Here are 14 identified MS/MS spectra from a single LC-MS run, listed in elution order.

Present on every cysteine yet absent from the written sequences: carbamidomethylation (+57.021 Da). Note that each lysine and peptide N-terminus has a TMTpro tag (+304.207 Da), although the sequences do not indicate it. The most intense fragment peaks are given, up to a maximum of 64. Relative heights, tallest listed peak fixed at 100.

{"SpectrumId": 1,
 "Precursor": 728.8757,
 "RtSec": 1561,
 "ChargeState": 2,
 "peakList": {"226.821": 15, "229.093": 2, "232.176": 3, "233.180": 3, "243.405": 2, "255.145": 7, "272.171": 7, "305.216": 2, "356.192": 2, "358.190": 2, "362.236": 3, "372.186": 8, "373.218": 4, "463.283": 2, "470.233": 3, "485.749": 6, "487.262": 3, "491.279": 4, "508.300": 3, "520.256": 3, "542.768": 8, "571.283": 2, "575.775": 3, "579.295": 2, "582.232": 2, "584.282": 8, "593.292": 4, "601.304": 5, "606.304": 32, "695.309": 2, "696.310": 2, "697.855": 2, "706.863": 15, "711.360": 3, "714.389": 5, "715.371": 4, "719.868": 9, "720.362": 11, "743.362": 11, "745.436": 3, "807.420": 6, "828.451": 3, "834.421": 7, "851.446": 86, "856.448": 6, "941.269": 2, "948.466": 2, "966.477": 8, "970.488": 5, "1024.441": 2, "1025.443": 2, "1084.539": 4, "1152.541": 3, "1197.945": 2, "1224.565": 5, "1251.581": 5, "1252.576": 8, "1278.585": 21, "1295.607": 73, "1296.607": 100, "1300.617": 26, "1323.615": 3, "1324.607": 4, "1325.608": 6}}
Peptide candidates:
#1 GEDHINNTPR (99%)
Mods: only the fixed ones
Chemical formula: C54[13C]7H98N18[15N]2O21
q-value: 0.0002
Ions assigned:
internal NN: 229.09
y2-NH3+: 255.15
y2+: 272.17
tag ion: 305.22
y3-NH3+: 356.19
b1+: 362.24
y3+: 373.22
a2+: 463.28
y4-NH3+: 470.23
b6++: 485.75
y4+: 487.26
b2+: 491.28
b7++: 542.77
y5-NH3+: 584.28
b8++: 593.29
y5+: 601.30
b3+: 606.30
y6+: 714.39
a4+: 715.37
precursor-H2O++: 719.87
precursor-NH3++: 720.36
b4+: 743.36
a5+: 828.45
y7-NH3+: 834.42
y7+: 851.45
b5+: 856.45
y8-H2O+: 948.47
y8+: 966.48
b6+: 970.49
b7+: 1084.54

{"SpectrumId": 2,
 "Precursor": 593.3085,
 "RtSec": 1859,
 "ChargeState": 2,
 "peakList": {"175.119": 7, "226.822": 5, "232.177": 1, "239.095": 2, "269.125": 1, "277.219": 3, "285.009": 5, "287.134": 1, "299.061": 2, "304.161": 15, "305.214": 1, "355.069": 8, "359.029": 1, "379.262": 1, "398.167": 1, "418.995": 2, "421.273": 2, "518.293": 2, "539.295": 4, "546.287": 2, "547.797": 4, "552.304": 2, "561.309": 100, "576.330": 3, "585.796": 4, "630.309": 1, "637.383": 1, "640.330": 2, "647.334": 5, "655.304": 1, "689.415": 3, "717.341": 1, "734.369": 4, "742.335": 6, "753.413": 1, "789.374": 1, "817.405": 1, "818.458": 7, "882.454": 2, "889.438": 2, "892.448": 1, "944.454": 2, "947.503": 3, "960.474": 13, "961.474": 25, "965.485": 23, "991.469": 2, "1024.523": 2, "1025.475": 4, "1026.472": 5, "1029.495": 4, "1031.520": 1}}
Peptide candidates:
#1 M(+15.99)STIEER (90%)
Mods: oxidation on M1
Chemical formula: C42[13C]7H85N11[15N]2O18S
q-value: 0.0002
Ions assigned:
y1+: 175.12
y2-NH3+: 287.13
y2+: 304.16
tag ion: 305.21
y4+: 546.29
precursor-CH4SO++: 561.31
b3-CH4SO+: 576.33
y5-NH3+: 630.31
b3+: 640.33
y5+: 647.33
b4-CH4SO+: 689.42
y6-NH3+: 717.34
y6+: 734.37
b4+: 753.41
b5-CH4SO+: 818.46
b5+: 882.45
b6-CH4SO+: 947.50

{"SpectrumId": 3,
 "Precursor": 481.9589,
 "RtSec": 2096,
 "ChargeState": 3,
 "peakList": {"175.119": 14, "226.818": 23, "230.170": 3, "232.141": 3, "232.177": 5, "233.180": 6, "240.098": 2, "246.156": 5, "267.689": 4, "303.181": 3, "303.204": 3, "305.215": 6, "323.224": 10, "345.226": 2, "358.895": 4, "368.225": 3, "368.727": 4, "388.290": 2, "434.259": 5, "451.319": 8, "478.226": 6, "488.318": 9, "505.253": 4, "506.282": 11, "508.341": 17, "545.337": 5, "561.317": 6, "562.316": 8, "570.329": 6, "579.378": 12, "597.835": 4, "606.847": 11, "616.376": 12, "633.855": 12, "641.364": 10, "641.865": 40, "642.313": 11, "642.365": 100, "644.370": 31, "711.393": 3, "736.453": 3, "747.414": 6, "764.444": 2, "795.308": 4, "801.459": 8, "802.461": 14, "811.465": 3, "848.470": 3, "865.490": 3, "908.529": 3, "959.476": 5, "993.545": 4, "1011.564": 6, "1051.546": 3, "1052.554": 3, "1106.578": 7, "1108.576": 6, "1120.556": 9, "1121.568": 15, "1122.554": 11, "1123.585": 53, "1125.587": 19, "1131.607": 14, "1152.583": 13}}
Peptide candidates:
#1 RTAMTAGK (90%)
Mods: only the fixed ones
Chemical formula: C49[13C]14H112N14[15N]4O17S
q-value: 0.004
Ions assigned:
tag ion: 305.22
y1+: 451.32
y2+: 508.34
b2-NH3+: 545.34
y3+: 579.38
b3-NH3+: 616.38
b4-NH3+: 747.41
b4+: 764.44
y5+: 811.47
b5+: 865.49
b7+: 993.55

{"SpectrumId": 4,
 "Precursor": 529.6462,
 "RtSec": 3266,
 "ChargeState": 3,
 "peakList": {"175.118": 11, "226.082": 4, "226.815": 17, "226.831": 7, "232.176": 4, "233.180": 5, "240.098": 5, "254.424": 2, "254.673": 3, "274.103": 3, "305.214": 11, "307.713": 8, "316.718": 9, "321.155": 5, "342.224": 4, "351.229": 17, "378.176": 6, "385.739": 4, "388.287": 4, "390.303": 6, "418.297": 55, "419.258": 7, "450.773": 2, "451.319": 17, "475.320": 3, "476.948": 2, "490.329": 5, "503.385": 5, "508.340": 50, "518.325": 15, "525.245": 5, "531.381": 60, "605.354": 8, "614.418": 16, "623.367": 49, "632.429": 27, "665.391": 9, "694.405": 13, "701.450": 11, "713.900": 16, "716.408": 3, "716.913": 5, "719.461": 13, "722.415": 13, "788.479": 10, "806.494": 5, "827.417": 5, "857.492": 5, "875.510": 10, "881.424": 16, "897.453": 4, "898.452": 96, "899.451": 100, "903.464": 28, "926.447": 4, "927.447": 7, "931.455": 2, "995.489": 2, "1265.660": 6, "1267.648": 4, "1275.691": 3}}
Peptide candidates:
#1 LITSSSADGK (99%)
Mods: only the fixed ones
Chemical formula: C56[13C]14H121N13[15N]4O23
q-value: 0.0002
Ions assigned:
y2++: 254.67
internal SAD: 274.10
tag ion: 305.21
a1+: 390.30
b1+: 418.30
y1+: 451.32
y2-H2O+: 490.33
a2+: 503.39
y2+: 508.34
b2+: 531.38
y3-H2O+: 605.35
b3-H2O+: 614.42
y3+: 623.37
b3+: 632.43
y4+: 694.41
b4-H2O+: 701.45
b4+: 719.46
b5-H2O+: 788.48
b5+: 806.49
b6-H2O+: 875.51

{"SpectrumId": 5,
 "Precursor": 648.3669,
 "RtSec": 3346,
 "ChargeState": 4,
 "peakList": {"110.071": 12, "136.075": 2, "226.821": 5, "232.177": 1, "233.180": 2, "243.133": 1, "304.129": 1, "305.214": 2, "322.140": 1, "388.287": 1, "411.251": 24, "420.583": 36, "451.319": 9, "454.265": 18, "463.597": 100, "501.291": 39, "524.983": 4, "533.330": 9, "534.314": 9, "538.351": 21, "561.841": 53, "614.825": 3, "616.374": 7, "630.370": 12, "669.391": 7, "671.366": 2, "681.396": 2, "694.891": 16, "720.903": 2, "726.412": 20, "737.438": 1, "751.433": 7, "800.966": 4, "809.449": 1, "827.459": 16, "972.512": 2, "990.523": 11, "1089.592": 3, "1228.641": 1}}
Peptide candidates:
#1 AKDAAGHELVYTGMSK (99%)
Mods: only the fixed ones
Chemical formula: C96[13C]21H191N23[15N]6O33S
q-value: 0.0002
Ions assigned:
H immonium: 110.07
Y immonium: 136.08
internal EL: 243.13
internal YTG-H2O: 304.13
tag ion: 305.21
internal YTG: 322.14
b7+++: 420.58
y1+: 451.32
b8+++: 463.60
b9+++: 501.29
b5++: 533.33
b10+++: 534.31
y2+: 538.35
b6++: 561.84
b7++: 630.37
y3+: 669.39
b8++: 694.89
y4+: 726.41
b9++: 751.43
b10++: 800.97
y5-H2O+: 809.45
y5+: 827.46
y6-H2O+: 972.51
y6+: 990.52
y7+: 1089.59

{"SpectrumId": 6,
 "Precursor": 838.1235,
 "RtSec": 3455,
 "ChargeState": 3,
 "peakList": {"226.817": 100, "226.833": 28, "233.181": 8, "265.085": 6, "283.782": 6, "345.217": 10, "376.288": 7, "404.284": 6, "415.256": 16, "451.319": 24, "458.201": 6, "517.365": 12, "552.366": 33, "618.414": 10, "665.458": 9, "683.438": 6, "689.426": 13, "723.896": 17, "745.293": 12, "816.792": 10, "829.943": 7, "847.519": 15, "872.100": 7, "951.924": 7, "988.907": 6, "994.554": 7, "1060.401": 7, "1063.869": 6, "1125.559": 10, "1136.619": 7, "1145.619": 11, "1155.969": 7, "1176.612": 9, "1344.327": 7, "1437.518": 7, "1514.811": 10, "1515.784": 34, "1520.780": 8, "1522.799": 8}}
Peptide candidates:
#1 VLTQTM(+15.99)VTSADEGGLHTK (90%)
Mods: oxidation on M6
Chemical formula: C95[13C]14H184N24[15N]4O36S
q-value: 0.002
Ions assigned:
y3++: 345.22
a1+: 376.29
b1+: 404.28
y1+: 451.32
b2+: 517.37
y2+: 552.37
b3+: 618.41
y3+: 689.43
precursor-CH4SO+++: 816.79
b5+: 847.52
b6+: 994.55

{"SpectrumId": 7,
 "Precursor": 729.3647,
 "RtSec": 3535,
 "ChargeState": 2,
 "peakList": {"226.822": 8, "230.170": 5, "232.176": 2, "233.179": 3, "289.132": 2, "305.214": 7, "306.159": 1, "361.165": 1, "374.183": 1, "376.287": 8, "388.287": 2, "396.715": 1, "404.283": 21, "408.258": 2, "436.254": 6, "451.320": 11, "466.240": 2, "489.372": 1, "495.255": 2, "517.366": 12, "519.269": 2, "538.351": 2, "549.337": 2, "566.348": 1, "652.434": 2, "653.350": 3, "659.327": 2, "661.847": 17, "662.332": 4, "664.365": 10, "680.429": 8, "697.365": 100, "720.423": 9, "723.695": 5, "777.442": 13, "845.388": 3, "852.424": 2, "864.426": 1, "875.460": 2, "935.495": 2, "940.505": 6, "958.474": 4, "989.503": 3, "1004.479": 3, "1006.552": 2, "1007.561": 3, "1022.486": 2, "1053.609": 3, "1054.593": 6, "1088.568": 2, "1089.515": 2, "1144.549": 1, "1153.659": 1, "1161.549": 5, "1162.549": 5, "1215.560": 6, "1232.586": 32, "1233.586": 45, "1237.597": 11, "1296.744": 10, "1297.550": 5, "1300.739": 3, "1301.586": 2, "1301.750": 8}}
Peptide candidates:
#1 MLDAGM(+15.99)NVMR (90%)
Mods: oxidation on M6
Chemical formula: C53[13C]7H105N15[15N]2O18S3
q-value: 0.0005
Ions assigned:
y2-NH3+: 289.13
tag ion: 305.21
y2+: 306.16
a1+: 408.26
b1+: 436.25
y4+: 519.27
b2+: 549.34
y6-CH4SO+: 659.33
b3+: 664.37
precursor-CH4SO++: 697.37
y8-CH4SO+: 845.39
b6-CH4SO+: 875.46
y9-CH4SO+: 958.47
b7-CH4SO+: 989.50
b8-CH4SO+: 1088.57
Another precursor seems to contribute: VLYGPGDK (2+), giving y1+ 451.32, b2+ 517.37, y2+ 566.35, b3+ 680.43, y4+ 720.42, y5+ 777.44, y6+ 940.51, b7+ 1006.55

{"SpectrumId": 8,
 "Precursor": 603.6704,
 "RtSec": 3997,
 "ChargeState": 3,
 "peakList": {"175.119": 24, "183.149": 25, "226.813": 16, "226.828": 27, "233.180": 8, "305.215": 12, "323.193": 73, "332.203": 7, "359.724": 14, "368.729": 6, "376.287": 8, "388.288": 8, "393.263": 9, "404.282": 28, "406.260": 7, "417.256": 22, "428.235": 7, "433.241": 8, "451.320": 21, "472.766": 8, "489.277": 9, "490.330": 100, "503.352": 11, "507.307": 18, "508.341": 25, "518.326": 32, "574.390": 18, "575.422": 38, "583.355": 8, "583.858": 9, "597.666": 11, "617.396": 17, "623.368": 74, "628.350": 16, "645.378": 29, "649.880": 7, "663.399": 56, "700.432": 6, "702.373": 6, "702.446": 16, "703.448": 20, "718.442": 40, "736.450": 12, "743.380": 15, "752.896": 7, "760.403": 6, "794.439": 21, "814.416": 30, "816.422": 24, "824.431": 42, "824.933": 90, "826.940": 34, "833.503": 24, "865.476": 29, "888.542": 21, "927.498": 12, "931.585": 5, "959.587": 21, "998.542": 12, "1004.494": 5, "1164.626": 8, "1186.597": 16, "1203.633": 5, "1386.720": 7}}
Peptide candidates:
#1 TTVGMALADSLNRR (99%)
Mods: only the fixed ones
Chemical formula: C69[13C]7H134N22[15N]2O24S
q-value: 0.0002
Ions assigned:
y1+: 175.12
tag ion: 305.22
y5++: 323.19
b1+: 406.26
y3-NH3+: 428.24
y8++: 472.77
b2+: 507.31
precursor-H2O+++: 597.67
y5-NH3+: 628.35
y5+: 645.38
b4+: 663.40
y13++: 702.37
y6-NH3+: 743.38
y6+: 760.40
b5+: 794.44
y7-NH3+: 814.42
b6+: 865.48
y8-NH3+: 927.50
y9-NH3+: 998.54
b9+: 1164.63
y11-NH3+: 1186.60
y11+: 1203.63
y13-NH3+: 1386.72

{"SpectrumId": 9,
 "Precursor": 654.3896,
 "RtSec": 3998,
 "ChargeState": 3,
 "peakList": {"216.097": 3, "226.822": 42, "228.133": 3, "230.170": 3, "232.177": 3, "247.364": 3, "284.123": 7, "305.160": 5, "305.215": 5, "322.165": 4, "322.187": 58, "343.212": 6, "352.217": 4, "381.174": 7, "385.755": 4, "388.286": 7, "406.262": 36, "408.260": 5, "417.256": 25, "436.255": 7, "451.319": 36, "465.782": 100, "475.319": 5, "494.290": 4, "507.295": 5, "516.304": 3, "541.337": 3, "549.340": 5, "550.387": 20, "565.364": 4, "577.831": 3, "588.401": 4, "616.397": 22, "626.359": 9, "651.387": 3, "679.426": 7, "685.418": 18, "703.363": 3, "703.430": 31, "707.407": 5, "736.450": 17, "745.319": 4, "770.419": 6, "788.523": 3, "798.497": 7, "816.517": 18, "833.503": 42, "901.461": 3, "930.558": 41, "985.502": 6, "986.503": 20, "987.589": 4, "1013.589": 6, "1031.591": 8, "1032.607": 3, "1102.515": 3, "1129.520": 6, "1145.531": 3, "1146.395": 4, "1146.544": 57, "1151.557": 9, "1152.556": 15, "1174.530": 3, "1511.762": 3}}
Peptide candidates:
#1 TPLSLNTPPGEVK (99%)
Mods: only the fixed ones
Chemical formula: C76[13C]14H151N17[15N]4O26
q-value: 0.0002
Ions assigned:
internal NT: 216.10
internal LN: 228.13
internal PGE: 284.12
tag ion: 305.22
internal PPGE: 381.17
b1+: 406.26
y5++: 417.26
y1+: 451.32
y6++: 465.78
a2+: 475.32
y7-H2O++: 507.30
y7++: 516.30
y2+: 550.39
a3+: 588.40
b3+: 616.40
y3+: 679.43
b4-H2O+: 685.42
b4+: 703.43
y4+: 736.45
a5+: 788.52
b5-H2O+: 798.50
b5+: 816.52
y5+: 833.50
b6+: 930.56
b7-H2O+: 1013.59

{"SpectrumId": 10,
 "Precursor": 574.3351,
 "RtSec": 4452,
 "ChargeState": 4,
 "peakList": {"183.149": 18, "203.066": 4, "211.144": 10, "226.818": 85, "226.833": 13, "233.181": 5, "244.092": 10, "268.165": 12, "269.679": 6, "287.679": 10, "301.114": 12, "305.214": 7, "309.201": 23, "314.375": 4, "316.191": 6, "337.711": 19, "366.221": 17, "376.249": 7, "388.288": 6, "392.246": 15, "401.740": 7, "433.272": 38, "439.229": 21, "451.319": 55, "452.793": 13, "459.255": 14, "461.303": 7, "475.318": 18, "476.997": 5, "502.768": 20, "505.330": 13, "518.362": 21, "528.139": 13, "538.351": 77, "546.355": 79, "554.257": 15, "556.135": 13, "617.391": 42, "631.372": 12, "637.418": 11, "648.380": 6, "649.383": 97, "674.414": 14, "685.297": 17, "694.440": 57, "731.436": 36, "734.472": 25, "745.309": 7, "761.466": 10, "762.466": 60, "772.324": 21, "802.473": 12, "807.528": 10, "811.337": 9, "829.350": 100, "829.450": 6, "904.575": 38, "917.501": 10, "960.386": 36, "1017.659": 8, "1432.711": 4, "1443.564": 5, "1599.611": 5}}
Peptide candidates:
#1 AGIAGGADSSSVLPIGVSK (99%)
Mods: only the fixed ones
Chemical formula: C88[13C]14H174N22[15N]4O32
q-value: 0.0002
Ions assigned:
internal GAD: 244.09
internal PIG: 268.17
y2++: 269.68
internal GGAD: 301.11
tag ion: 305.21
b1+: 376.25
b2+: 433.27
y1+: 451.32
y6++: 452.79
a3+: 518.36
y2+: 538.35
b3+: 546.36
b4+: 617.39
y3+: 637.42
b5+: 674.41
y4+: 694.44
b6+: 731.44
b7+: 802.47
y5+: 807.53
y6+: 904.58
b8+: 917.50
y7+: 1017.66
Another precursor seems to contribute: SISGLMGSMDYTR (3+), giving y3+ 439.23, b2+ 505.33, y4+ 554.26, b4+ 649.38, y5+ 685.30, b5+ 762.47, y6+ 772.32, y7+ 829.35, y8+ 960.39

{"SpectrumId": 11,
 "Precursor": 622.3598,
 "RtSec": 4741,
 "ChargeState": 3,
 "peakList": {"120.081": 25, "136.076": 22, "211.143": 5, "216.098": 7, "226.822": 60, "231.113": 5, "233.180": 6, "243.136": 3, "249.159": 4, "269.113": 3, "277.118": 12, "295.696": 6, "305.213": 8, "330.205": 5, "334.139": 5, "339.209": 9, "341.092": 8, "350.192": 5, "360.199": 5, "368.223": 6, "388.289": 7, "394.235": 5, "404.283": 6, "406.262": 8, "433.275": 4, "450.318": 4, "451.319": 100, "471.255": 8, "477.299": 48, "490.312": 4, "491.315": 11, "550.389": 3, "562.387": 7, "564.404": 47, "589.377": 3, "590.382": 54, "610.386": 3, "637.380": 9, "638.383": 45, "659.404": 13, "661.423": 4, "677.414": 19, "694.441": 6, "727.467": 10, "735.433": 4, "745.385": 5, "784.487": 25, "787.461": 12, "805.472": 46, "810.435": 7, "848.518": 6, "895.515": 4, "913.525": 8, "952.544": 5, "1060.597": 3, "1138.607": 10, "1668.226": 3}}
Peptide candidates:
#1 TAISQFEGYIK (99%)
Mods: only the fixed ones
Chemical formula: C74[13C]14H139N15[15N]4O24
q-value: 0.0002
Ions assigned:
F immonium: 120.08
Y immonium: 136.08
internal SQ: 216.10
internal FE: 277.12
tag ion: 305.21
internal FEG: 334.14
b1+: 406.26
y1+: 451.32
b2+: 477.30
a3+: 562.39
y2+: 564.40
b3+: 590.38
b4-H2O+: 659.40
b4+: 677.41
y3+: 727.47
y4+: 784.49
b5-H2O+: 787.46
b5+: 805.47
y5-H2O+: 895.52
y5+: 913.53
b6+: 952.54
y6+: 1060.60
b8+: 1138.61

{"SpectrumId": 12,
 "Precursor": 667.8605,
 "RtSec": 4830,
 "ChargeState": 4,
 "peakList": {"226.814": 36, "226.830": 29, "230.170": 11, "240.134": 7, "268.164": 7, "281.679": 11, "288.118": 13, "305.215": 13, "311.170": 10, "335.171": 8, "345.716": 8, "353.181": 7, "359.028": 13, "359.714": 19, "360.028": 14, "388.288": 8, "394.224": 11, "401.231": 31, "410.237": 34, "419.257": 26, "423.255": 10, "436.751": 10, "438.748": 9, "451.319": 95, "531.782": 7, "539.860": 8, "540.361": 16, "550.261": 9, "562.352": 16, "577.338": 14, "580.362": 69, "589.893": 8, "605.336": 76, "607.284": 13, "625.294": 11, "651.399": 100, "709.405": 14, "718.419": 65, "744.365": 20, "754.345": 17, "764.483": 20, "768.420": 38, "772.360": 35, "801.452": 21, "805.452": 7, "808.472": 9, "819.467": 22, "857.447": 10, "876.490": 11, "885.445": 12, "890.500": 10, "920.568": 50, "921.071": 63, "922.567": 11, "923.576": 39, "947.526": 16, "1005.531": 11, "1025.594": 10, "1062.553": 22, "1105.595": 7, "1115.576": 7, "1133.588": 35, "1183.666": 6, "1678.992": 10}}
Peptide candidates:
#1 NWLTADGAPGPTGTGGFIAEK (99%)
Mods: only the fixed ones
Chemical formula: C108[13C]14H188N26[15N]4O36
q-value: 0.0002
Ions assigned:
y2-H2O++: 281.68
internal TAD: 288.12
tag ion: 305.22
internal PGPT: 353.18
b1+: 419.26
y1+: 451.32
y2-H2O+: 562.35
a2+: 577.34
y2+: 580.36
b2+: 605.34
y3+: 651.40
b3+: 718.42
y4+: 764.48
y13++: 768.42
b4-H2O+: 801.45
b4+: 819.47
b5+: 890.50
b6+: 1005.53
y7+: 1025.59
b7+: 1062.55
a8+: 1105.60
b8-H2O+: 1115.58
b8+: 1133.59
y9+: 1183.67

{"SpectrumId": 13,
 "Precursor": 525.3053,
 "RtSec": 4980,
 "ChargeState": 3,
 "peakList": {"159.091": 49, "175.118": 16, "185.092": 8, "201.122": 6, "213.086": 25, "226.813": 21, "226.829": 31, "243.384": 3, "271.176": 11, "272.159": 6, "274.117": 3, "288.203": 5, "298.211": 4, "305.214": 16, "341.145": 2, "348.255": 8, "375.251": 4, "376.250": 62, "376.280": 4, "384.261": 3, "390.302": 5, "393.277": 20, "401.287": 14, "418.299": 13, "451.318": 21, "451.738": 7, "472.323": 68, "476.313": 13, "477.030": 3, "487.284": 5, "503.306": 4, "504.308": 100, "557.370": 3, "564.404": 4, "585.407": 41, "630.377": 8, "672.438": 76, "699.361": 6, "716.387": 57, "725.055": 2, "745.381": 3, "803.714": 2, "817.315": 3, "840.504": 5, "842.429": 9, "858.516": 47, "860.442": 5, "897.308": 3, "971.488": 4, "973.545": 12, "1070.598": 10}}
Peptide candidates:
#1 AQPDWSIALLR (99%)
Mods: only the fixed ones
Chemical formula: C66[13C]7H117N17[15N]2O19
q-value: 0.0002
Ions assigned:
W immonium: 159.09
y1+: 175.12
internal PD-CO: 185.09
internal SI: 201.12
internal PD: 213.09
y2-NH3+: 271.18
internal SIA: 272.16
internal WS: 274.12
y2+: 288.20
internal IAL: 298.21
tag ion: 305.21
internal QPD: 341.15
a1+: 348.26
b1+: 376.25
y3-NH3+: 384.26
y3+: 401.29
y4+: 472.32
a2+: 476.31
b2+: 504.31
y5+: 585.41
y6+: 672.44
b4-NH3+: 699.36
b4+: 716.39
y7-H2O+: 840.50
y7+: 858.52
b6-H2O+: 971.49
y8+: 973.55
y9+: 1070.60

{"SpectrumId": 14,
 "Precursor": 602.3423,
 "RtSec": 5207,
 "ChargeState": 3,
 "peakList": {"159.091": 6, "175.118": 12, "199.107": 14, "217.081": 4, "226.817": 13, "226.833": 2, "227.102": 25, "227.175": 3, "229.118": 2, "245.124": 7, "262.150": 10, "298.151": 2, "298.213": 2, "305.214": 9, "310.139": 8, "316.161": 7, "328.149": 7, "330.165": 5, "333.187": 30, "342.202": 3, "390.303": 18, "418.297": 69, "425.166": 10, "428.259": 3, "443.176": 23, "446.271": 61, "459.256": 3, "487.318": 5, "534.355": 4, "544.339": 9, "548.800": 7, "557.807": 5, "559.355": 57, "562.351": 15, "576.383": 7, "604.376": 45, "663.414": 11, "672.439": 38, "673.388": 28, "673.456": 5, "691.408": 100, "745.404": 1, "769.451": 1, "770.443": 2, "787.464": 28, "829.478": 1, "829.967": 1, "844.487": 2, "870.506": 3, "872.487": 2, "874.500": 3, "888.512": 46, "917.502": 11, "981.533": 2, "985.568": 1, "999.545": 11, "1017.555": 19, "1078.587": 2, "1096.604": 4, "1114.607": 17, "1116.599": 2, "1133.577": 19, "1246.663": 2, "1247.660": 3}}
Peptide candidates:
#1 IWSPETDLLLASR (99%)
Mods: only the fixed ones
Chemical formula: C76[13C]7H134N18[15N]2O24
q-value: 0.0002
Ions assigned:
W immonium: 159.09
y1+: 175.12
internal PE-CO: 199.11
internal TD: 217.08
internal PE: 227.10
internal LL: 227.18
internal DL: 229.12
y2-NH3+: 245.12
y2+: 262.15
internal LLA: 298.21
tag ion: 305.21
internal PET-H2O: 310.14
y3-NH3+: 316.16
internal PET: 328.15
internal TDL: 330.17
y3+: 333.19
internal DLL: 342.20
a1+: 390.30
b1+: 418.30
y4-H2O+: 428.26
internal PETD: 443.18
y4+: 446.27
y10-H2O++: 548.80
y10++: 557.81
y5+: 559.36
a2+: 576.38
b2+: 604.38
a3+: 663.41
y6+: 672.44
b3+: 691.41
y7-H2O+: 769.45
b4-H2O+: 770.44
y7+: 787.46
y8-H2O+: 870.51
y8+: 888.51
b5+: 917.50
y9-H2O+: 999.55
y9+: 1017.56
y10-H2O+: 1096.60
y10+: 1114.61
b7+: 1133.58
b8+: 1246.66
b8+ isotope: 1247.66

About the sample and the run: Proteins were digested with trypsin. The instrument was Orbitrap Fusion Lumos.